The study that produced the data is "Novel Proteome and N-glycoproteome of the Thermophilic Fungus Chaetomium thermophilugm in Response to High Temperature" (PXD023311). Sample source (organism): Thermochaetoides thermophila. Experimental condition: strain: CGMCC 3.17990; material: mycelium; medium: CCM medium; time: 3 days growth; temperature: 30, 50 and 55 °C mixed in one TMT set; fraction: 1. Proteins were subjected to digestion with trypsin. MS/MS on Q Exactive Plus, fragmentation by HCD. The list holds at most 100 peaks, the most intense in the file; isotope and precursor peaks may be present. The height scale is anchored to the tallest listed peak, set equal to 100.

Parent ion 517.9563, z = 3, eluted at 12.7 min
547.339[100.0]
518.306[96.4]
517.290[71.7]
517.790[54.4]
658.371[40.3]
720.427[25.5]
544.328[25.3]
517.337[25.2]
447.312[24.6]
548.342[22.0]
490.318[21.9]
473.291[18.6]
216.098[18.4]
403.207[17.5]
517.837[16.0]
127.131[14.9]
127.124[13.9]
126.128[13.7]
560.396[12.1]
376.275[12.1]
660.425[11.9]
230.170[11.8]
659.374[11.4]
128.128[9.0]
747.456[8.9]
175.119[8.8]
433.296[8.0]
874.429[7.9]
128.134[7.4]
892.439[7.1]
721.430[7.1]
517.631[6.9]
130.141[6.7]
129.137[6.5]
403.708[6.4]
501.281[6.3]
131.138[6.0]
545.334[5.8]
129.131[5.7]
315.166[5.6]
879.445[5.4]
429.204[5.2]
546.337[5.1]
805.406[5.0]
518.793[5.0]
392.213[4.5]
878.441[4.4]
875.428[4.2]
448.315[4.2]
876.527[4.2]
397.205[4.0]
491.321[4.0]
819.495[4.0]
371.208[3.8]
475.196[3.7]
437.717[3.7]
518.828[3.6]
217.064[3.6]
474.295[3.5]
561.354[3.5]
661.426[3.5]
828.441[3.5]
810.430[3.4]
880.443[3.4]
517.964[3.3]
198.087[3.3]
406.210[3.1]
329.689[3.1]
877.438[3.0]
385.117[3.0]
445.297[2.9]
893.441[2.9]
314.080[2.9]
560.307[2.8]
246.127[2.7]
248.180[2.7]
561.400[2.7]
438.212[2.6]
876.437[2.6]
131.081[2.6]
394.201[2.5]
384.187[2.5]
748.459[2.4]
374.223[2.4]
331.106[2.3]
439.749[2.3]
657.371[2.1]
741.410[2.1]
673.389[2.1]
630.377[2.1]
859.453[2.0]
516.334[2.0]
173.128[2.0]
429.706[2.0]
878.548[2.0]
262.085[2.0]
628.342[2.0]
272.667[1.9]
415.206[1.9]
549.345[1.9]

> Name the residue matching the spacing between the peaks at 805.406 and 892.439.
A difference of 87.033 is observed; it matches serine (S), residue mass 87.032.

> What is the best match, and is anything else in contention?
#1 (+229.16)-GSVANM(+15.99)SLGGGK(+229.16)	very strong, 99%

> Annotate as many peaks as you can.
126.128 (reporter), 127.124 (reporter), 127.131 (reporter), 128.128 (reporter), 128.134 (reporter), 129.131 (reporter), 129.137 (reporter), 130.141 (reporter), 131.138 (reporter), 230.170 (whole tag), 262.085 (internal NM(+15.99)), 315.166 (internal SLGG), 374.223 (b2), 376.275 (y1), 433.296 (y2), 445.297 (a3), 473.291 (b3), 474.295 (b3 isotope), 490.318 (y3), 491.321 (y3 isotope), 516.334 (a4), 544.328 (b4), 545.334 (b4 isotope), 547.339 (y4), 548.342 (y4 isotope), 549.345 (y4 2nd isotope), 630.377 (a5), 658.371 (b5), 659.374 (b5 isotope), 660.425 (y5), 661.426 (y5 isotope), 741.410 (b6-CH4SO), 747.456 (y6), 748.459 (y6 isotope), 805.406 (b6), 828.441 (b7-CH4SO), 874.429 (b7-H2O), 875.428 (b7-H2O isotope), 876.437 (b7-H2O 2nd isotope), 892.439 (b7), 893.441 (b7 isotope)